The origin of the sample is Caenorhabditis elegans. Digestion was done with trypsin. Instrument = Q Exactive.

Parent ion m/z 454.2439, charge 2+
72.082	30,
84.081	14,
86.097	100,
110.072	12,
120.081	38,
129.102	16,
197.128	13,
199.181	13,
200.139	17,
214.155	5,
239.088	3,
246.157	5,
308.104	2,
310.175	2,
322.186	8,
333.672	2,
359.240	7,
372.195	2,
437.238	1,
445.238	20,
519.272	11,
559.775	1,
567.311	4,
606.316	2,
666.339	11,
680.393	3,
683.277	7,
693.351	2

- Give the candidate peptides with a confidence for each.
  1. QLFC(+57.02)LAR 99%

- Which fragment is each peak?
  86.097 (imm L/I); 120.081 (imm F); 214.155 (a2); 246.157 (y2); 308.104 (internal-FC(+57.02)); 333.672 (y5++); 359.240 (y3); 372.195 (b3-NH3); 445.238 (prec-H2O++); 519.272 (y4); 666.339 (y5)